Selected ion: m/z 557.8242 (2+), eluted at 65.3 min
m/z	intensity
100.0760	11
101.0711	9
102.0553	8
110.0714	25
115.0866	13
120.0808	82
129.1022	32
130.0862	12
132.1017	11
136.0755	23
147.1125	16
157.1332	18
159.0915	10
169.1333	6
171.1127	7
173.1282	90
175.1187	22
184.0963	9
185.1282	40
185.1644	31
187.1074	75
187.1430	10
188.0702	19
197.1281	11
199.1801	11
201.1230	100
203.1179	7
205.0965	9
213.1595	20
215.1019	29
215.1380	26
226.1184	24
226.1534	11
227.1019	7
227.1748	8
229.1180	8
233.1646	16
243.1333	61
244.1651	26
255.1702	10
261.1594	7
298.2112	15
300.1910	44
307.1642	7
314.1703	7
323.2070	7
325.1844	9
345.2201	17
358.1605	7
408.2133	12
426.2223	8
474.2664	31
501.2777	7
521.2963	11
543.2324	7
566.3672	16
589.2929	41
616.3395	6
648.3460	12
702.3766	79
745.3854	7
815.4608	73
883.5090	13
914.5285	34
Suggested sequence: SLVIIDELGR (medium); alternatively SLVLLDELGR (very low)
I/L variants: identical fragment masses.
Ions assigned for the first candidate: 102.0553 is Imm-E, 173.1282 is a(2), 175.1187 is y(1), 201.1230 is b(2), 300.1910 is b(3), 345.2201 is y(3), 358.1605 is int. IDE, 474.2664 is y(4), 589.2929 is y(5), 702.3766 is y(6), 815.4608 is y(7), 883.5090 is b(8), 914.5285 is y(8)

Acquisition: Sample organism: Drosophila melanogaster. Protease used: trypsin. Instrument: Q Exactive; fragmentation: HCD.